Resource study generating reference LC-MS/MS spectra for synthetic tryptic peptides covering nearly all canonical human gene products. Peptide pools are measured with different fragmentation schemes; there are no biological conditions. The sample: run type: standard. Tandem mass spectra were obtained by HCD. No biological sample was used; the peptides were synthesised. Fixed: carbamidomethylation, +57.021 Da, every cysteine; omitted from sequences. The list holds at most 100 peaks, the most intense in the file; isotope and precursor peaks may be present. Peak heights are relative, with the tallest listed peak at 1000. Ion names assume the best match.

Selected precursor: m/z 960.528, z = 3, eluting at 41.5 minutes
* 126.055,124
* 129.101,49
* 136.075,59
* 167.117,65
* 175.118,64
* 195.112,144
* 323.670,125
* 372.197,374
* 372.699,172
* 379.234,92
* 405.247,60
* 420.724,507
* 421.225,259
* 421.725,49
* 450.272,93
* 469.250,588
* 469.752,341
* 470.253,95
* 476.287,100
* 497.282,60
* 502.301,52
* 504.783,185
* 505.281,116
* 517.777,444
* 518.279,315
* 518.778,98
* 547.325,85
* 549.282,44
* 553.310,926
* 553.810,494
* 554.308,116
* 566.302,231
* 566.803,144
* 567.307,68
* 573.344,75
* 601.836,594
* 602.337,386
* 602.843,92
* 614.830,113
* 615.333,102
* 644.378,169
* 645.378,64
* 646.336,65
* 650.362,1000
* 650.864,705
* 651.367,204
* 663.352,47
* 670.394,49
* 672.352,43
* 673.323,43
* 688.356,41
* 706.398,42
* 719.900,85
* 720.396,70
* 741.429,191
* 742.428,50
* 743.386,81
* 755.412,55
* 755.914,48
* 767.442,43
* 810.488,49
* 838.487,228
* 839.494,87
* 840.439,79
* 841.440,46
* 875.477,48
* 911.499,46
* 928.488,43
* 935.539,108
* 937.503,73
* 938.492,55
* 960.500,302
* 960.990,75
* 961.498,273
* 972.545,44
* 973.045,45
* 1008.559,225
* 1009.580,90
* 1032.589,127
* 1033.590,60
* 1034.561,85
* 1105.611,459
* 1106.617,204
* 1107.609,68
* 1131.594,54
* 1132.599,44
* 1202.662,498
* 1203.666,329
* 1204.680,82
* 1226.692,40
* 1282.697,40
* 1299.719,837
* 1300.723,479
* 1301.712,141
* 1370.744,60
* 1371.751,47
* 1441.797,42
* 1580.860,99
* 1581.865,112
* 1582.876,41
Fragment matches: y1 (175.118), y5 (497.282), y10 (911.499), y11 (1008.559), y11++ (504.783), y12 (1105.611), y12++ (553.310), y13 (1202.662), y13++ (601.836), y14 (1299.719), y14++ (650.362), y15 (1370.744), y16 (1441.797), b5 (549.282), b6 (646.336), b7 (743.386), b8 (840.439), b9 (937.503), b11 (1131.594), b16 (1580.860), y14-NH3 (1282.697), PP-CO internal (167.117), PP internal (195.112), PPLA internal (379.234), PPPL internal (405.247), PPLAA internal (450.272), PPPLA internal (476.287), PPPPL internal (502.301), PPPLAA internal (547.325), PPPPLA internal (573.344), y11++ iso1 (505.281), y12++ iso1 (553.810), y12++ iso2 (554.308), y13++ iso1 (602.337), y13++ iso2 (602.843), y14++ iso1 (650.864), y14++ iso2 (651.367), b8 iso1 (841.440), y12 iso1 (1106.617), b11 iso1 (1132.599), y13 iso1 (1203.666), y14 iso1 (1300.723), y15 iso1 (1371.751), b16 iso1 (1581.865), b16 iso2 (1582.876)
Candidate: PWAPPPPPPPPPPLAAPPPPGASAKGPPAR
Reliability: 65%
Other candidates: WPAPPPPPPPPPPLAAPPPPGASAKGPPAR (10%); other (25%)